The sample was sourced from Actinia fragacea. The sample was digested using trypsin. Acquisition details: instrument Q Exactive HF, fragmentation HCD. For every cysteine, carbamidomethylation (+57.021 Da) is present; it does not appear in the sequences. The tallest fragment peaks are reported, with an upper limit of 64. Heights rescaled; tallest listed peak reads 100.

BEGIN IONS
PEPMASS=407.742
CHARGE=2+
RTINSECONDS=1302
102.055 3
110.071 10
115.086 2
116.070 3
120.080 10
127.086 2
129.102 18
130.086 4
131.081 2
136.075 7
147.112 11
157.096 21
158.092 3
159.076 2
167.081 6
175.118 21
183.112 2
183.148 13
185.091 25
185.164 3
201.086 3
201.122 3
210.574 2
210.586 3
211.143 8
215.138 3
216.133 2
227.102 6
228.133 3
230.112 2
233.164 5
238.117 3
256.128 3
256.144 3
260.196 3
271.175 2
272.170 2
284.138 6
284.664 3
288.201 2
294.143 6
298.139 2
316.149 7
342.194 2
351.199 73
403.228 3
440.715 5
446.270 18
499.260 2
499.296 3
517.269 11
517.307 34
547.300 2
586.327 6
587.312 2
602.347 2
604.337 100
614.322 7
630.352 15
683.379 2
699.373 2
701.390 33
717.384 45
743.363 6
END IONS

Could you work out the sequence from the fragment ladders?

In neutral form, the 2+ precursor at m/z 407.742 has a mass of 813.469 Da.

Series: y; read from: C-terminus; start: water plus a proton (19.018):
y1 175.118: +156.100 = R
y2 288.201: +113.083 = L/I
y4 446.270: +158.069 = perhaps A + S, or G + T (order unknown)
y5 517.307: +71.037 = A
y6 604.337: +87.030 = S
y7 701.390: +97.053 = P
Remaining mass between the last y ion and MH+: 113.09 = L/I

These singly charged ions give only part of the sequence: LPSA<158.069>LR. L is written for L/I.

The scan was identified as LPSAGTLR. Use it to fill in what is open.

GT weighs 158.069, for the gap of 158.069.
The peptide's calculated mass is 813.471 Da.

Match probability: 0.99
What each peak is: {"int. SA-28": 131.081, "int. PS-28": 157.096, "y1-17": 158.092, "int. SA": 159.076, "int. PS-18": 167.081, "y1": 175.118, "a2": 183.148, "int. PS": 185.091, "b2": 211.143, "int. TL": 215.138, "int. AGT": 230.112, "int. PSA-18": 238.117, "int. PSA": 256.128, "y2-17": 271.175, "y2": 288.201, "y7-18(2+)": 342.194, "y7(2+)": 351.199, "y4": 446.270, "y5-18": 499.296, "y5": 517.307, "y6-18": 586.327, "y6-17": 587.312, "y6": 604.337, "y7-18": 683.379, "y7": 701.390}